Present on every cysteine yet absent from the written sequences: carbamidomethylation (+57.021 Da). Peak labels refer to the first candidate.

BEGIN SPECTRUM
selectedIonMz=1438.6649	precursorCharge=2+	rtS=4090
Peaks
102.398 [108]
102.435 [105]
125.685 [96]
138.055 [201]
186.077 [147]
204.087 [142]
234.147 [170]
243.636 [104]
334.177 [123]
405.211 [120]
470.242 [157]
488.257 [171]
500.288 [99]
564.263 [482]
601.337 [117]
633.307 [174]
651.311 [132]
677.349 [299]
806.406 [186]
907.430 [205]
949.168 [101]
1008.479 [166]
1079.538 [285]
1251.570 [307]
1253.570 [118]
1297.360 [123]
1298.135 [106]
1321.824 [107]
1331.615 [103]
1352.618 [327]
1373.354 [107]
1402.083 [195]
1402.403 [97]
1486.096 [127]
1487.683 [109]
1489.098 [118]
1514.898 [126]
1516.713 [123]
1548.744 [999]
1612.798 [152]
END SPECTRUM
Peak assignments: 234.147 (y2), 564.263 (y5), 677.349 (y6), 907.430 (y8), 1008.479 (y9), 1079.538 (y10), 1251.570 (y12), 1352.618 (y13), 1548.744 (y15), 500.288 (b5-H2O), 601.337 (b6-H2O), 334.177 (int(SVF)), 405.211 (int(SVFA))
Peptide call: ISVFATYSSGEGEPVTGDATTELSQDSK
Estimated probability: 0.90
Mods: none; Molecular formula: C122H190N30O50; Calculated mass: 2875.3247 Da; Mass error: -3.3 ppm; Intensity explained: 51%; Species: Mus musculus

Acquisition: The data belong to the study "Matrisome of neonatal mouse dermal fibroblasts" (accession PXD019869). Source species: Mus musculus. Recorded for this sample: material: extracellular matrix deposited by neonatal dermal fibroblasts; genotype: wild type; extract: decellularized matrix, urea solubilized, deglycosylated, Lys-C/trypsin digest. Proteins were proteolysed with trypsin. The instrument in this experiment was LTQ Orbitrap Velos.